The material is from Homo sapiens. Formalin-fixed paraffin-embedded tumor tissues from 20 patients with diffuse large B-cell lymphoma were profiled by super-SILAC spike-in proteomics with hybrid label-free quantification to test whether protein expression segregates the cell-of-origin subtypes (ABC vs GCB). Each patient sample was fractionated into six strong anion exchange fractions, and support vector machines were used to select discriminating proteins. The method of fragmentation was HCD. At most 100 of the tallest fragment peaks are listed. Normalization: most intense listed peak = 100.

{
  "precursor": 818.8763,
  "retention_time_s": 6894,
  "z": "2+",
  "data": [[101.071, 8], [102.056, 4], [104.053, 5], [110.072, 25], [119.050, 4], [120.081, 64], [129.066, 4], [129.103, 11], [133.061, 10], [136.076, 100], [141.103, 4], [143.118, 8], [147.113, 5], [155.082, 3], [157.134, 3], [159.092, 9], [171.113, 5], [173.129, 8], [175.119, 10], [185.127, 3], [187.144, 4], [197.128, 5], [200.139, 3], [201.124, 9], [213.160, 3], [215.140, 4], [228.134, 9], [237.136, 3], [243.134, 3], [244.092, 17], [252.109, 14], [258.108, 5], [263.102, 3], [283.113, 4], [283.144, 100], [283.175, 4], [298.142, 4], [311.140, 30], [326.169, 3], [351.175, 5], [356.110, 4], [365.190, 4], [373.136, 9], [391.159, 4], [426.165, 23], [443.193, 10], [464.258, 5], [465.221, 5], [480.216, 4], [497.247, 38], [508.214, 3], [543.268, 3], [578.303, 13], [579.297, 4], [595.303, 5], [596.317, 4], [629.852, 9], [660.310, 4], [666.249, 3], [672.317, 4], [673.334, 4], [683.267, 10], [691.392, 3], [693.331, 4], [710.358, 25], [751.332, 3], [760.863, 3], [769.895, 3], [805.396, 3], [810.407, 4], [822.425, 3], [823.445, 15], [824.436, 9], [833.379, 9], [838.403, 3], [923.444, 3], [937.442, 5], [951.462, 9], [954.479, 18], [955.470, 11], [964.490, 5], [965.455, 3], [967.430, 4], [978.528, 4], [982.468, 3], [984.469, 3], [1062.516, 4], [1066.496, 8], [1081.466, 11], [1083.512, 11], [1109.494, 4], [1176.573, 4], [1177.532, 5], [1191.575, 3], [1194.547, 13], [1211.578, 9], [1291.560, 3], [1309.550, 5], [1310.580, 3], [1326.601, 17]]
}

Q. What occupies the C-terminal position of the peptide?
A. Asparagine (N)

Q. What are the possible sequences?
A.
* YFDQEMLNVHNLN | 0.99

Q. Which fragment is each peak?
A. 283.144 -> a(2), 136.076 -> imm(Y), 120.081 -> imm(F), 497.247 -> y(4), 311.140 -> b(2), 110.072 -> imm(H), 710.358 -> y(6), 426.165 -> b(3), 954.479 -> y(8), 244.092 -> int DQ, 1326.601 -> y(11), 823.445 -> y(7), 252.109 -> int HN, 1194.547 -> y(10)-NH3, 1083.512 -> y(9), 133.061 -> y(1), 683.267 -> b(5), 373.136 -> int DQE, 228.134 -> y(2)-H2O, 1211.578 -> y(10), 1066.496 -> y(9)-NH3, 101.071 -> imm(Q), 351.175 -> int NVH, 465.221 -> int NVHN, 464.258 -> int LNVH, 258.108 -> int QE, 937.442 -> y(8)-NH3, 104.053 -> imm(M), 391.159 -> int FDQ, 102.056 -> imm(E), 579.297 -> y(5)-NH3, 480.216 -> y(4)-NH3, 693.331 -> y(6)-NH3, 596.317 -> y(5), 365.190 -> int HNL, 237.136 -> int VH, 666.249 -> b(5)-NH3, 263.102 -> int FD

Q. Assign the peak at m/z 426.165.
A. The peak at m/z 426.165 is the ion b(3), which here means the first 3 residues (YFD), charge 1+.

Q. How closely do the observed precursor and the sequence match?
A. The computed m/z is 818.8748; the error is therefore +1.8 ppm.

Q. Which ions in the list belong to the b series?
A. b2, b3 and b5.

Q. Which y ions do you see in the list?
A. y1, y4, y5, y6, y7, y8, y9, y10 and y11.